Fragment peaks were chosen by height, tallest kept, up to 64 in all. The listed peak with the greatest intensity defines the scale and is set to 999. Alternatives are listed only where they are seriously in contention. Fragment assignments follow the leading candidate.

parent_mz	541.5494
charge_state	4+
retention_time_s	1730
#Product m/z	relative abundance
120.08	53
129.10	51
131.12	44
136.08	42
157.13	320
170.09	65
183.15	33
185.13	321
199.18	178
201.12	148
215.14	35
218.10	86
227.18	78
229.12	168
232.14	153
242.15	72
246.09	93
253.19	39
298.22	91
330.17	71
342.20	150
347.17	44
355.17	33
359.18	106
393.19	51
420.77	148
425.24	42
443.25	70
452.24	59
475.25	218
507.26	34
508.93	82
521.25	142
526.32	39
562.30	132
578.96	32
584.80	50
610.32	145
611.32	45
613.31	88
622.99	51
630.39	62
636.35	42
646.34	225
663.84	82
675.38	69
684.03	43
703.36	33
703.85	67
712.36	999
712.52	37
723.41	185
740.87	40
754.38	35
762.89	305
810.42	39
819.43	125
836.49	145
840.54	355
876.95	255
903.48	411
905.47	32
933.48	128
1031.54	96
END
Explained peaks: y2 +GR 232.14; y3 +D 347.17; y5 +SK 562.30; y6 +I 675.38; y8 +PM 903.48; y8(2+) 452.24; y9 +Q 1031.54; y10(2+) +H 584.80; y11(2+) +G 613.31; y12(2+) +T 663.84; y13(2+) +P 712.36; y13(3+) 475.25; y14(2+) +T 762.89; y14(3+) 508.93; y15(2+) +L 819.43; y16(2+) +D 876.95; y17(2+) +L 933.48; y19(3+) +AI 684.03; b2 +LA 185.13; b3 +I 298.22; b5 +LD 526.32; y9-H2O(2+) 507.26; y13-H2O(2+) 703.36; y13-NH3(2+) 703.85; y14-NH3(2+) 754.38; y15-H2O(2+) 810.42; a2 157.13; int IL-CO 199.18; int IS 201.12; int LT 215.14; int IL 227.18; int LD 229.12; int DLT 330.17; int ILD 342.20; int PTGH 393.19; int LDLT 443.25; int PTGHQ 521.25
Putative IDs:
* LAILDLTPTGHQPMISKDGR - very strong
Modified residues: none | Formula: C94H159N27O29S | Calculated monoisotopic mass: 2162.1518 Da | Matched intensity: 70% | Cleavages seen: 16 of 19 | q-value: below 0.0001 | Protein: asparagine synthase (glutamine-hydrolyzing) (asnB, A0A4P6HQK1) | Residues: 55-74 | Precursor neutral mass: 2162.168 Da | Residues whose order the peaks leave open: P13-M14, S16-K17, G19-R20
Probable second peptide in the scan: NMLLGTASFK (2+, m/z 541.29): b2 246.09; b3 359.18; y6 610.32; y7 723.41; y8 836.49

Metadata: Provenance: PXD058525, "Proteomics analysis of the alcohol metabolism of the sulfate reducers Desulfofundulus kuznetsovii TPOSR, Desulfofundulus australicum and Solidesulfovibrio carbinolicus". The sample: material: cells; genotype: wild type; treatment: electron donor: methanol; dose: 20 mM; medium: sulfate basal medium with cobalt and vitamin B12; time: mid-exponential phase. Proteins were subjected to digestion with trypsin. Instrument: Orbitrap Exploris 480, HCD.